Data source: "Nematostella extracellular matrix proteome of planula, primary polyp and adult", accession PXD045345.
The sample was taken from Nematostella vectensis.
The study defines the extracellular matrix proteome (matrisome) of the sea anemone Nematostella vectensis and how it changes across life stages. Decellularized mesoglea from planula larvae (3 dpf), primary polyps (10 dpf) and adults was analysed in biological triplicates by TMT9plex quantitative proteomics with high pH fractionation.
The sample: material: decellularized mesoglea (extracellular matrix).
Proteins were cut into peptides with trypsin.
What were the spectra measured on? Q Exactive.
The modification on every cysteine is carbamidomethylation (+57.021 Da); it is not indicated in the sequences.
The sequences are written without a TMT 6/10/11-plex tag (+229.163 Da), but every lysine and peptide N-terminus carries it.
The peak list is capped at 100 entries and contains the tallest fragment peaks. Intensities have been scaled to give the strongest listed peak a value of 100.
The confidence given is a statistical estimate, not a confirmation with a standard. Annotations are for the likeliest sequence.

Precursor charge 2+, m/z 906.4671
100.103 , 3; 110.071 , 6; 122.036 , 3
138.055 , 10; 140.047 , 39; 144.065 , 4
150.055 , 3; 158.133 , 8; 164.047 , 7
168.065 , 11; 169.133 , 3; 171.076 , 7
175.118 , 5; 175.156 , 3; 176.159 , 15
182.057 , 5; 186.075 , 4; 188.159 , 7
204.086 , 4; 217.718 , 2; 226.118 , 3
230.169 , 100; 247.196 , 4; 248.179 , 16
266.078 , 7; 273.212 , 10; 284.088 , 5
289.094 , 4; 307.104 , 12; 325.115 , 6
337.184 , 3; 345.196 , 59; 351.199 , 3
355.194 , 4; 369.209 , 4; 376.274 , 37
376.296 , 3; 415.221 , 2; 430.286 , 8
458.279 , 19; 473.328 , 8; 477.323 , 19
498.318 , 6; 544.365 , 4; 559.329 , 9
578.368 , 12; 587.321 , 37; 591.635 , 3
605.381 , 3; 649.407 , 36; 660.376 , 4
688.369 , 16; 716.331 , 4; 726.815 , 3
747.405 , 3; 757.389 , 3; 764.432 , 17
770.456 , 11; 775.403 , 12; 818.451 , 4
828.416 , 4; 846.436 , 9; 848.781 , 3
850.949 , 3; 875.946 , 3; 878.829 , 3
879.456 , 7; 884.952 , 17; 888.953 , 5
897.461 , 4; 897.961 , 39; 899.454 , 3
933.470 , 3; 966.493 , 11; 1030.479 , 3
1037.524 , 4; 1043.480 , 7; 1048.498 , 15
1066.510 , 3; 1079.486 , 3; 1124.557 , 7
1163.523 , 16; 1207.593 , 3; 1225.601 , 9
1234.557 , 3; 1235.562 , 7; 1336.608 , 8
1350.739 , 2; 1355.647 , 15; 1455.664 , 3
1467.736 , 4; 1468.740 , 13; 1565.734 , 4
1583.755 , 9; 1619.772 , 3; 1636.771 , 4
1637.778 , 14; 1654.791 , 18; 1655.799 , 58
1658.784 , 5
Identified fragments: tag ion at 230.169 | b1+ at 345.196 | y1+ at 376.274 | a2+ at 430.286 | b2+ at 458.279 | y2+ at 477.323 | a3+ at 559.329 | y3+ at 578.368 | b3+ at 587.321 | y4+ at 649.407 | a4+ at 660.376 | b4+ at 688.369 | y5-NH3+ at 747.405 | b5-H2O+ at 757.389 | y5+ at 764.432 | b5+ at 775.403 | b6+ at 846.436 | y6+ at 879.456 | prec-H2O++ at 897.461 | b7+ at 933.470 | y7+ at 966.493 | b8-H2O+ at 1030.479 | y8+ at 1037.524 | b8+ at 1048.498 | y9+ at 1124.557 | b9+ at 1163.523 | y10-H2O+ at 1207.593 | y10+ at 1225.601 | b10+ at 1234.557 | y12+ at 1467.736
Plausible peptides:
1) DLETSASDDATTK [99%]
Mods: only the fixed ones; Error: -0.3 ppm; Explained intensity: 48%; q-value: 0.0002; Protein's organism: Nematostella vectensis; Order taken from the database: none